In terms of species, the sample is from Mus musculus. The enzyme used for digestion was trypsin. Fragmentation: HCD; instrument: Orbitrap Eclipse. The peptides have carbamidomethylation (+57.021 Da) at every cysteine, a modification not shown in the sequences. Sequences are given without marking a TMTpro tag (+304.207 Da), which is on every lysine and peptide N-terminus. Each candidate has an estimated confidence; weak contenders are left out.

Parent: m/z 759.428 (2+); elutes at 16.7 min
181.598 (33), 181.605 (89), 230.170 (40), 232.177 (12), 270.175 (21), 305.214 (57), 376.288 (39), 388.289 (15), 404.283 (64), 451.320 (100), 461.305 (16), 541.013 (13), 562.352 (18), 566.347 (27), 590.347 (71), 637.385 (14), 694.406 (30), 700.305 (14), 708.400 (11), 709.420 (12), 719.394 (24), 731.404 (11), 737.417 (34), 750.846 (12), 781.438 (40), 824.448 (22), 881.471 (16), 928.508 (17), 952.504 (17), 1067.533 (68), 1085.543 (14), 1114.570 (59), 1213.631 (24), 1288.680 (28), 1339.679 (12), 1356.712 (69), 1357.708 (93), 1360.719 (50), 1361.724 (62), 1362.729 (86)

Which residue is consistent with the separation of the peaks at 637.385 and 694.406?
The step is 57.021; glycine (G) has residue mass 57.021 and matches it.

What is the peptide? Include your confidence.
VGEFSGAN[+0.9840]K
Certainty: 99%

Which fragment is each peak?
305.214: cleaved tag
376.288: a1
404.283: b1
451.320: y1
461.305: b2
562.352: a3
566.347: y2
590.347: b3
637.385: y3
694.406: y4
709.420: a4
737.417: b4
781.438: y5
824.448: b5
881.471: b6
928.508: y6
952.504: b7
1067.533: b8
1114.570: y8